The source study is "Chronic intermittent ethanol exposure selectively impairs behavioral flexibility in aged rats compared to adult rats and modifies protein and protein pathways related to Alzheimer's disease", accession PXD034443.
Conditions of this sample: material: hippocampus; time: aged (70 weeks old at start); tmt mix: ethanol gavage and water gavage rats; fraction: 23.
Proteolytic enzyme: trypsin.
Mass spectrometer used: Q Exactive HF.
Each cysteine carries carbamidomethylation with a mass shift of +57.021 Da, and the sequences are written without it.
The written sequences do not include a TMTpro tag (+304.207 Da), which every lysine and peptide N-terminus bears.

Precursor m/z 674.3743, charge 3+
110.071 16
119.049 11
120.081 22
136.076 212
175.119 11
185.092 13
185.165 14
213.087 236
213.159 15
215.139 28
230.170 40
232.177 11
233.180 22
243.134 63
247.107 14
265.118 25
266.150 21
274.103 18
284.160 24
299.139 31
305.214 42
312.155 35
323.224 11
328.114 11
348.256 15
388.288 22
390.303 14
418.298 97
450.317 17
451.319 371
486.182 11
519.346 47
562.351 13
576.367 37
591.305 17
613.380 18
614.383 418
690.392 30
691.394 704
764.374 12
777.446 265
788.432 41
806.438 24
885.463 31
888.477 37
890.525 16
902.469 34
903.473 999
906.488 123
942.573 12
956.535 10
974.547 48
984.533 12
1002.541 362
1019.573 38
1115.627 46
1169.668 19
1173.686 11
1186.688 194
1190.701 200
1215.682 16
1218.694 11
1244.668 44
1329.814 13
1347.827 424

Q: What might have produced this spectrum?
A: LTGDPDVLEYYK
Match confidence: 0.99

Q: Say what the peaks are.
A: 451.319 y1, 614.383 y2, 777.446 y3, 906.488 y4, 1019.573 y5, 418.298 b1, 519.346 b2, 576.367 b3, 691.394 b4, 903.473 b6, 1002.541 b7, 1115.627 b8, 1244.668 b9, 888.477 y4-H2O, 885.463 b6-H2O, 984.533 b7-H2O, 390.303 a1, 974.547 a7, 185.092 int(DP-CO), 185.165 int(VL-CO), 213.087 int(DP), 213.159 int(VL), 215.139 int(LE-CO), 243.134 int(LE), 274.103 int(TGD), 312.155 int(PDV), 328.114 int(DPD), 136.076 imm. Y, 305.214 intact tag